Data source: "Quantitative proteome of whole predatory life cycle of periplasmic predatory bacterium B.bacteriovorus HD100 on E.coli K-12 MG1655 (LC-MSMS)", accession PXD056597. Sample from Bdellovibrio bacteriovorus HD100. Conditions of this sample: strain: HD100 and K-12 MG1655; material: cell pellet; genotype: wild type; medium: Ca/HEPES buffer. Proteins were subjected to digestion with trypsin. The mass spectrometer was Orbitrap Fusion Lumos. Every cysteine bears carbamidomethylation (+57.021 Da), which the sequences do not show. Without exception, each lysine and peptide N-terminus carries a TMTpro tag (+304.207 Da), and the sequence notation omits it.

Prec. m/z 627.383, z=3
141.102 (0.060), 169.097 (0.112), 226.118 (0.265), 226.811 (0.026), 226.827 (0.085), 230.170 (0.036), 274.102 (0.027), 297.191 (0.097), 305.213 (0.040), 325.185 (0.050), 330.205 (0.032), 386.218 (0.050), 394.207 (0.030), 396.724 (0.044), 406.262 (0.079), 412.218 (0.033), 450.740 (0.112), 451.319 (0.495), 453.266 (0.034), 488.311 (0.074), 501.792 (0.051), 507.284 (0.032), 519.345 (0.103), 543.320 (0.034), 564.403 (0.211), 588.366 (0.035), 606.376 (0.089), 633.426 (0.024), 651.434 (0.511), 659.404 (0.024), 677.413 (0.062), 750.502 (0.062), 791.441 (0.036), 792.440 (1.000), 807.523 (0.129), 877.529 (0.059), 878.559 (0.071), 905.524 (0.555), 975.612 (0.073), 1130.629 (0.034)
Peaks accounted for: 451.32 y1; 564.40 y2; 651.43 y3; 750.50 y4; 807.52 y5; 878.56 y6; 975.61 y7; 488.31 y7++; 406.26 b1; 519.35 b2; 606.38 b3; 677.41 b4; 792.44 b5; 905.52 b6; 1130.63 b9; 633.43 y3-H2O; 588.37 b3-H2O; 659.40 b4-H2O; 877.53 a6; 141.10 PA-CO internal; 169.10 PA internal; 226.12 PAG internal; 274.10 SAD internal; 325.19 PAGV internal; 412.22 PAGVS internal; 305.21 tag ion
Rank 1: TLSADLPAGVSLK 99%
Mods: only the fixed ones
Monoisotopic mass: 1879.1276 Da
Intensity explained: 86%
Backbone bonds with an ion: 12 of 12
Protein's organism: Bdellovibrio bacteriovorus
Stretches of unproven order: none